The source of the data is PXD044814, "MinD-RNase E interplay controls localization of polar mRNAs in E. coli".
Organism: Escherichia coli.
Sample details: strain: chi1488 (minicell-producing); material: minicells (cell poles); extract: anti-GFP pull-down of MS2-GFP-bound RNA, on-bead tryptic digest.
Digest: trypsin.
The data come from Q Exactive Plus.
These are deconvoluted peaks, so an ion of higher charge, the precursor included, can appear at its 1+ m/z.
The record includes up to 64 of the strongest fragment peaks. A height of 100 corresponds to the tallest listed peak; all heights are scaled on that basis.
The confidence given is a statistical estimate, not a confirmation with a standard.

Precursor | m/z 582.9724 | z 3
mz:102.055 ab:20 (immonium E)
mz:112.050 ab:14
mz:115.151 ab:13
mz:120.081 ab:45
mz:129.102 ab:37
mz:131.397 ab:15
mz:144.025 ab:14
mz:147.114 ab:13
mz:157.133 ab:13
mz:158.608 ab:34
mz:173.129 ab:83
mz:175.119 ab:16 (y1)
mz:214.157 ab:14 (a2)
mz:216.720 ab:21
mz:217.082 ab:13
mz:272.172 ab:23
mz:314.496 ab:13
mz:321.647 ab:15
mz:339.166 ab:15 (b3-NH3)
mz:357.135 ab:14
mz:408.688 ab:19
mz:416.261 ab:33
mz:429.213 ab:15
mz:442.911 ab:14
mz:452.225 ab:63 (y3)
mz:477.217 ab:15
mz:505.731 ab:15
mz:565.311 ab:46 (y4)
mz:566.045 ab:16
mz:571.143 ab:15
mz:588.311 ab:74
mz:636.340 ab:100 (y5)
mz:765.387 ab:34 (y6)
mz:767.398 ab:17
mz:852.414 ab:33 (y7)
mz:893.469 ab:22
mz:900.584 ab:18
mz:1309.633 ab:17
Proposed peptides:
- QINLPTEVSEAIYNR | 90%
Mods: none
Calculated mass: 1745.8948 Da
Mass error: +0.3 ppm
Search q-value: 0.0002
Protein: Modulator of FtsH protease HflC (hflC, P0ABC5)
Protein positions: 212-226
Species: Escherichia coli